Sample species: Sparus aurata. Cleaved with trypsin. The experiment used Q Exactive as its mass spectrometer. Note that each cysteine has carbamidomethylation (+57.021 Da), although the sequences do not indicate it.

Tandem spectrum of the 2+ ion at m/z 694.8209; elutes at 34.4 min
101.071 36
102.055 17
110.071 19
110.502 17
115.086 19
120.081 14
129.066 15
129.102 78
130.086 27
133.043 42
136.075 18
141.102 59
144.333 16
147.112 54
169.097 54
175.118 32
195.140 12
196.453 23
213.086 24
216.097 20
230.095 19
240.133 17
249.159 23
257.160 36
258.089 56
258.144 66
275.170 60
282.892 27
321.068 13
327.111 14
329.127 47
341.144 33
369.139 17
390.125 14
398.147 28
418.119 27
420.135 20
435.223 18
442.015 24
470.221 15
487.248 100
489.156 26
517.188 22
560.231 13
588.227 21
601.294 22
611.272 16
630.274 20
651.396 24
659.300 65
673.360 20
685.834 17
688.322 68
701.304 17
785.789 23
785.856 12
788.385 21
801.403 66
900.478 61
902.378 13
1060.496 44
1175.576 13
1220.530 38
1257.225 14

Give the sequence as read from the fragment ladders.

With a charge of 2+, the precursor at m/z 694.8209 amounts to 1387.627 Da as a neutral molecule.

y ions, from the C-terminus, starting at water plus a proton (19.018):
y1 147.112: +128.094 = K
y2 275.170: +128.058 = Q
y4 487.248: +212.078 = perhaps D + P (order unknown)
y5 601.294: +114.046 = N
y6 688.322: +87.028 = S
y7 801.403: +113.081 = L/I
y8 900.478: +99.075 = V
y9 1060.496: +160.018 = C(+57.02)
y10 1220.530: +160.034 = C(+57.02)
From the last y ion to the whole peptide (MH+): 168.10 = perhaps A + P (order unknown)

Here is the b series, read from the N-terminus and starting from a proton (1.007):
b2 169.097: +168.090 = perhaps A + P (order unknown)
b3 329.127: +160.030 = C(+57.02)
b4 489.156: +160.029 = C(+57.02)
b5 588.227: +99.071 = V
b6 701.304: +113.077 = L/I
b8 902.378: +201.074 = perhaps N + S (order unknown)

Result: [168.090]CCVLSN[212.078]QK, incomplete where a mass is shown. L stands for leucine or isoleucine, which have the same mass.

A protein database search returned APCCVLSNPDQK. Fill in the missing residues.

AP weighs 168.090, for the gap of 168.090.
PD weighs 212.080, for the gap of 212.078.
Total: 1387.622 Da calculated, 1387.627 Da from the precursor.

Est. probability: 99%
Interpreted peaks: 101.071: Imm-Q | 129.102: y1-H2O | 130.086: y1-NH3 | 133.043: Imm-C(cam) | 141.102: a2 | 147.112: y1 | 169.097: b2 | 213.086: int. PD | 230.095: int. PC-CO | 257.160: y2-H2O | 258.089: int. PC | 258.144: y2-NH3 | 275.170: y2 | 321.068: int. CC | 329.127: b3 | 341.144: int. PDQ | 418.119: int. PCC | 420.135: int. CCV | 470.221: y4-NH3 | 487.248: y4 | 489.156: b4 | 517.188: int. PCCV | 560.231: a5 | 588.227: b5 | 601.294: y5 | 630.274: int. PCCVL | 659.300: y11^2 | 688.322: y6 | 701.304: b6 | 801.403: y7 | 900.478: y8 | 902.378: b8 | 1060.496: y9 | 1220.530: y10